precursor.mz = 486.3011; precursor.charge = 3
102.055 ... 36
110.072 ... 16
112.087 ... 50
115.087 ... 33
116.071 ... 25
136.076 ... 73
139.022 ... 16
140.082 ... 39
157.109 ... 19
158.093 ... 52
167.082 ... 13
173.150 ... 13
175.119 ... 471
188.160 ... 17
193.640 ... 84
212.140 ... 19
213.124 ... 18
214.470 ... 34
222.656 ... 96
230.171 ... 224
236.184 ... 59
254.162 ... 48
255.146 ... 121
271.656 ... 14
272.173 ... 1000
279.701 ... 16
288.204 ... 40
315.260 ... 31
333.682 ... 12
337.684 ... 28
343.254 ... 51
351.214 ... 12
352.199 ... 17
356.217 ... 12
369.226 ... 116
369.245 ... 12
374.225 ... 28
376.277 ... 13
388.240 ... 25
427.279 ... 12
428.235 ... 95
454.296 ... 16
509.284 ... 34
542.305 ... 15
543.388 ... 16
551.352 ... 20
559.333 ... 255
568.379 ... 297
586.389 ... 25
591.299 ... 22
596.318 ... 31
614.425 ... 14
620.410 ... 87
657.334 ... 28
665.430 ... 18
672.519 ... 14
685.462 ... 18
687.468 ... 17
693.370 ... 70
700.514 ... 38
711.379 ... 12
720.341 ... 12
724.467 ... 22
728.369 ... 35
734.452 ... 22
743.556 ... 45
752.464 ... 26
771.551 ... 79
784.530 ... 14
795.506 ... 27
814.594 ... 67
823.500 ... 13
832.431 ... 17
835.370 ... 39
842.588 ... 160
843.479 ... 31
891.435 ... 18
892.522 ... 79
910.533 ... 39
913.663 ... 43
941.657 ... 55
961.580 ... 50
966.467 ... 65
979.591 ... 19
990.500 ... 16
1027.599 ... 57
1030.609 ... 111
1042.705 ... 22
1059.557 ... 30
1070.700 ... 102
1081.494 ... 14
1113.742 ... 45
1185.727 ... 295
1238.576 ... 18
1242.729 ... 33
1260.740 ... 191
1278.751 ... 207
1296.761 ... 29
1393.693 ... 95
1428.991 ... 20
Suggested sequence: (tmt)-IK(tmt)AAVEDPR
Est. probability: 0.99
Modified residues: a TMT 6/10/11-plex tag on the N-terminus and a TMT 6/10/11-plex tag on K2
Elemental formula: C59[13C]8H115N15[15N]2O18
Precursor error: -0.0 ppm
Backbone bonds with an ion: 8 of 8
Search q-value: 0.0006
Protein: Dihydrolipoyllysine-residue succinyltransferase component of 2-oxoglutarate dehydrogenase complex, mitochondrial (DLST, P36957)
Location: 439-447
Protein's organism: Homo sapiens
Neutral mass: 1455.881 Da
Order taken from the database: none
Assignments: y2 at 272.173; y1 at 175.119; b7 at 1185.727; whole tag at 230.171; b4 at 842.588; y2-NH3 at 255.146; b6 at 1070.700; b3 at 771.551; a4 at 814.594; b5 at 941.657; y1-NH3 at 158.093; b1 at 343.254; imm(R-NH3) at 112.087; y2-H2O at 254.162; a3 at 743.556; a5 at 913.663; b2 at 700.514; imm(E) at 102.055; a1 at 315.260; a6 at 1042.705; y1-H2O at 157.109; a2 at 672.519

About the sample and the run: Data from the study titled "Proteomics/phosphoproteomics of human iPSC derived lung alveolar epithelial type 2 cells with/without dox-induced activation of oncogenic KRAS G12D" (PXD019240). The biological material was derived from Homo sapiens. The digestion used trypsin. Tandem mass spectra were obtained on Q Exactive HF-X. Multiply charged fragments may be listed at their singly charged m/z, since the data were charge-deconvoluted.